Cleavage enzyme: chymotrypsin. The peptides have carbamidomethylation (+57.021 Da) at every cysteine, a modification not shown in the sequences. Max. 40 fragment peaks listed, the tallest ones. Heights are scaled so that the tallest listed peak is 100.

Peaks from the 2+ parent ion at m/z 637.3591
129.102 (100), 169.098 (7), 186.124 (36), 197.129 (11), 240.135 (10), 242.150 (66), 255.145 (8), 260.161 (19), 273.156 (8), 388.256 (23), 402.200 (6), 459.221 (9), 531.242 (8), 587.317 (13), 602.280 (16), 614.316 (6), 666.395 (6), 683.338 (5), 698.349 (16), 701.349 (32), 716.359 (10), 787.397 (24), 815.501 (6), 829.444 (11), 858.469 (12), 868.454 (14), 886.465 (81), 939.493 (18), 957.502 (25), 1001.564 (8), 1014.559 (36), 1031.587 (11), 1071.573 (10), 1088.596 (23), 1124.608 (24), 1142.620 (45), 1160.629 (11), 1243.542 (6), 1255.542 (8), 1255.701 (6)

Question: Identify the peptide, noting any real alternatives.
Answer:
#1 GKSGEKEAVKQL, 0.99

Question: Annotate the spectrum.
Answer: b9 886.465, y2-H2O 242.150, b11 1142.620, b2 186.124, b10 1014.559, b11-H2O 1124.608, b8 787.397, y3 388.256, y10 1088.596, y2 260.161, b7-H2O 698.349, b9-H2O 868.454, b6 587.317, a9 858.469, b7 716.359, y10-NH3 1071.573, b5 459.221, y9 1001.564, b3-H2O 255.145, b3 273.156, b2-NH3 169.098, y7 815.501, internal KSGE 402.200

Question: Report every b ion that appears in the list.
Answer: b2, b3, b5, b6, b7, b8, b9, b10 and b11.

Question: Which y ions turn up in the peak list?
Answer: y2, y3, y7, y9 and y10.